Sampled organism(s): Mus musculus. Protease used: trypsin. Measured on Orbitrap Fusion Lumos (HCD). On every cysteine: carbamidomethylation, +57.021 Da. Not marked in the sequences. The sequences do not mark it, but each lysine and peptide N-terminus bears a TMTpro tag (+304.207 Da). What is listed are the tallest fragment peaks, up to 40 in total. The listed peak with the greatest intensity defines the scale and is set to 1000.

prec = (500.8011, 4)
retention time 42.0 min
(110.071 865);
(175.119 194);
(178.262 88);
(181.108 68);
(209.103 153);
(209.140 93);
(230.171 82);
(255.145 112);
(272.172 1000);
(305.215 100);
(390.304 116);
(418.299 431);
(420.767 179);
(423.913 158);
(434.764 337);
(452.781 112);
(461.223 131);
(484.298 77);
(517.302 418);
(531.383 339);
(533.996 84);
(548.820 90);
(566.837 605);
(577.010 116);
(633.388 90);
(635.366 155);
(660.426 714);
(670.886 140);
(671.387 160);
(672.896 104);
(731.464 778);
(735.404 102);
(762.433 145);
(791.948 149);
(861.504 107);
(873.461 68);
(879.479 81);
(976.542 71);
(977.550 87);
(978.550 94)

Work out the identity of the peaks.
175.119 -> y1+, 272.172 -> y2+, 452.781 -> y5++, 517.302 -> y6++, 566.837 -> y7++, 635.366 -> y8++, 423.913 -> y8+++, 670.886 -> y9++, 735.404 -> y10++, 791.948 -> y11++, 418.299 -> b1+, 531.383 -> b2+, 660.426 -> b3+, 731.464 -> b4+, 434.764 -> b5++, 484.298 -> b6++, 548.820 -> b7++, 533.996 -> b9+++, 577.010 -> b10+++, 255.145 -> y2-NH3+, 390.304 -> a1+, 181.108 -> int(AH-CO), 209.103 -> int(AH), 633.388 -> int(EAK), 762.433 -> int(EAKE), 110.071 -> imm. H, 305.215 -> cleaved tag, 671.387 -> y9++ 13C

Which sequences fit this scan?
ILEAHVEAKEPR [confident, 99%]

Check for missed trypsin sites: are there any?
After K9; 1 in total.

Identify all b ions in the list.
b1, b2, b3, b4, b5, b6, b7, b9 and b10.

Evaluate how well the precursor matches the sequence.
Computed m/z 500.8001, giving +2.1 ppm error.

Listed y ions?
y1, y2, y5, y6, y7, y8, y9, y10 and y11.